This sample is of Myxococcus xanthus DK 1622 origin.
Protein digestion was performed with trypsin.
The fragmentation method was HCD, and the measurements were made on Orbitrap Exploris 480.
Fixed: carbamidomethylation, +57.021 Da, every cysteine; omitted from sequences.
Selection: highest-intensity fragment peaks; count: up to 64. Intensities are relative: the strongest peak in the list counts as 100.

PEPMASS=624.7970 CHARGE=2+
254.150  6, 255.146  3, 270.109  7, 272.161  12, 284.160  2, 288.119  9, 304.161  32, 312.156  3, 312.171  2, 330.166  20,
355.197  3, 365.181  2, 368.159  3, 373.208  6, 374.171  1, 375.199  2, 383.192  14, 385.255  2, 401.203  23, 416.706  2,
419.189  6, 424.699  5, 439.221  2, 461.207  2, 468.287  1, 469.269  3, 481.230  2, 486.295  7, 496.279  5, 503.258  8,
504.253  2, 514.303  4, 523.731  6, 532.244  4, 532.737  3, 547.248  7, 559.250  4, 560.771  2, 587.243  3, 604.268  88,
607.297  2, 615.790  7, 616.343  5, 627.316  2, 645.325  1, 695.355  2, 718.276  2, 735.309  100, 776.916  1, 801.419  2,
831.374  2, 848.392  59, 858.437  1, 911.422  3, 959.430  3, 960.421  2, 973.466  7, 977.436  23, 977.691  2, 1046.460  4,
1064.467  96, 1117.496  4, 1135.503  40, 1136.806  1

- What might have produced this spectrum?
  IASELMGQDER (confidence 99%)

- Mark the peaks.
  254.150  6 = b3-H2O, 255.146  3 = unknown, 270.109  7 = int. ASE-H2O, 272.161  12 = b3, 284.160  2 = unknown, 288.119  9 = int. ASE, 304.161  32 = y2, 312.156  3 = int. SEL-H2O, 312.171  2 = unknown, 330.166  20 = int. SEL,
355.197  3 = unknown, 365.181  2 = unknown, 368.159  3 = y6^2, 373.208  6 = a4, 374.171  1 = int. ELM, 375.199  2 = unknown, 383.192  14 = b4-H2O, 385.255  2 = unknown, 401.203  23 = b4, 416.706  2 = unknown,
419.189  6 = y3, 424.699  5 = y7^2, 439.221  2 = unknown, 461.207  2 = int. SELM, 468.287  1 = unknown, 469.269  3 = unknown, 481.230  2 = unknown, 486.295  7 = unknown, 496.279  5 = b5-H2O, 503.258  8 = unknown,
504.253  2 = unknown, 514.303  4 = unknown, 523.731  6 = y9-H2O^2, 532.244  4 = unknown, 532.737  3 = y9^2, 547.248  7 = y4, 559.250  4 = y10-H2O^2, 560.771  2 = unknown, 587.243  3 = y5-NH3, 604.268  88 = y5,
607.297  2 = unknown, 615.790  7 = precursor-H2O^2, 616.343  5 = unknown, 627.316  2 = b6-H2O, 645.325  1 = b6, 695.355  2 = unknown, 718.276  2 = y6-NH3, 735.309  100 = y6, 776.916  1 = unknown, 801.419  2 = unknown,
831.374  2 = y7-NH3, 848.392  59 = y7, 858.437  1 = unknown, 911.422  3 = unknown, 959.430  3 = y8-H2O, 960.421  2 = unknown, 973.466  7 = unknown, 977.436  23 = y8, 977.691  2 = unknown, 1046.460  4 = y9-H2O,
1064.467  96 = y9, 1117.496  4 = y10-H2O, 1135.503  40 = y10, 1136.806  1 = unknown

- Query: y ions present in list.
  y2, y3, y4, y5, y6, y7, y8, y9 and y10.

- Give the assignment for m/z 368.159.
  Ion y6^2 is the peak at m/z 368.159: the last 6 residues (MGQDER), charge 2+.

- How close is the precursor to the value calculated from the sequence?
  Against the calculated m/z of 624.7981, the error is -1.7 ppm.

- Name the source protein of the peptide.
  DNA-binding regulatory protein (MXAN_1709, Q1DBL3), residues 161 to 171.